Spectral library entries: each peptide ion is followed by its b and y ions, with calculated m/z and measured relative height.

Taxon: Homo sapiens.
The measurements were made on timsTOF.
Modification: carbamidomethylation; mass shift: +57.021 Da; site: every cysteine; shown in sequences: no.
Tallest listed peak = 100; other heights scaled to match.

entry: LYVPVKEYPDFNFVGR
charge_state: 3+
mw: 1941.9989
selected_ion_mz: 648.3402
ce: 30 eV
ms2:
- [277.15, 89, "b2"]
- [376.22, 57, "b3"]
- [476.24, 100, "y8^2"]
- [478.28, 70, "y4"]
- [592.32, 72, "y5"]
- [686.34, 55, "y11^2"]
- [700.44, 59, "b6"]
- [735.87, 53, "y12^2"]
- [739.39, 8, "y6"]
- [784.40, 77, "y13^2"]
- [829.48, 17, "b7"]
- [833.93, 57, "y14^2"]
- [854.42, 39, "y7"]
- [915.46, 100, "y15^2"]
- [951.47, 44, "y8"]
- [1114.53, 55, "y9"]
- [1243.57, 79, "y10"]
- [1371.67, 29, "y11"]
- [1470.74, 24, "y12"]

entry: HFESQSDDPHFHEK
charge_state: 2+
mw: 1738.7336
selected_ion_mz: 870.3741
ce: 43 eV
ms2:
- [285.13, 54, "b2"]
- [413.21, 45, "y3"]
- [414.18, 39, "b3"]
- [629.27, 88, "b5"]
- [794.39, 100, "y6"]
- [946.35, 50, "b8"]
- [1024.45, 33, "y8"]
- [1111.48, 8, "y9"]
- [1180.47, 42, "b10"]
- [1326.57, 31, "y11"]
- [1327.53, 45, "b11"]

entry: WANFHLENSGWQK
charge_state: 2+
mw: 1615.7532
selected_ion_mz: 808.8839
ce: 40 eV
ms2:
- [275.17, 84, "y2"]
- [372.17, 44, "b3"]
- [461.25, 40, "y3"]
- [518.27, 75, "y4"]
- [519.24, 38, "b4"]
- [605.30, 48, "y5"]
- [656.29, 25, "b5"]
- [719.35, 36, "y6"]
- [769.38, 45, "b6"]
- [848.39, 38, "y7"]
- [961.47, 100, "y8"]
- [1012.46, 37, "b8"]
- [1098.53, 22, "y9"]
- [1099.50, 19, "b9"]
- [1156.52, 69, "b10"]
- [1245.60, 28, "y10"]
- [1342.60, 13, "b11"]

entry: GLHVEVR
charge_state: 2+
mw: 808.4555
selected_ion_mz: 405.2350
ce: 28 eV
ms2:
- [274.19, 31, "y2"]
- [308.17, 33, "b3"]
- [403.23, 81, "y3"]
- [502.30, 100, "y4"]
- [536.28, 34, "b5"]
- [639.36, 26, "y5"]

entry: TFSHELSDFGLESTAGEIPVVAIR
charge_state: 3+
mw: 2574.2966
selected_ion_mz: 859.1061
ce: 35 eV
ms2:
- [288.20, 11, "y2"]
- [327.72, 17, "y6^2"]
- [359.24, 12, "y3"]
- [384.26, 14, "y7^2"]
- [458.31, 11, "y4"]
- [473.21, 11, "b4"]
- [477.29, 13, "y9^2"]
- [512.81, 15, "y10^2"]
- [532.74, 13, "b9^2"]
- [557.38, 13, "y5"]
- [561.25, 9, "b10^2"]
- [563.33, 9, "y11^2"]
- [602.26, 8, "b5"]
- [606.85, 11, "y12^2"]
- [617.79, 22, "b11^2"]
- [654.43, 100, "y6"]
- [671.37, 7, "y13^2"]
- [682.31, 35, "b12^2"]
- [715.34, 19, "b6"]
- [725.83, 19, "b13^2"]
- [756.43, 19, "y15^2"]
- [767.51, 62, "y7"]
- [776.35, 13, "b14^2"]
- [802.37, 21, "b7"]
- [811.87, 15, "b15^2"]
- [840.38, 31, "b16^2"]
- [896.56, 26, "y8"]
- [904.90, 24, "b17^2"]
- [917.40, 12, "b8"]
- [953.58, 86, "y9"]
- [961.44, 3, "b18^2"]
- [1009.97, 9, "b19^2"]
- [1024.61, 28, "y10"]
- [1059.50, 12, "b20^2"]
- [1064.47, 9, "b9"]
- [1109.04, 5, "b21^2"]
- [1120.58, 9, "y21^2"]
- [1121.49, 15, "b10"]
- [1125.66, 23, "y11"]
- [1144.56, 14, "b22^2"]
- [1164.10, 11, "y22^2"]
- [1212.69, 8, "y12"]
- [1234.57, 25, "b11"]
- [1341.74, 6, "y13"]
- [1363.62, 12, "b12"]
- [1551.70, 8, "b14"]

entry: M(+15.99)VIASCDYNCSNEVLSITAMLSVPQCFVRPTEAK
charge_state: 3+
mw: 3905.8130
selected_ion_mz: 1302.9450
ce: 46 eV
ms2:
- [360.20, 31, "b3"]
- [431.23, 100, "b4"]
- [666.84, 100, "y11^2"]
- [678.29, 26, "b6"]
- [881.95, 67, "y15^2"]
- [1124.60, 11, "y20^2"]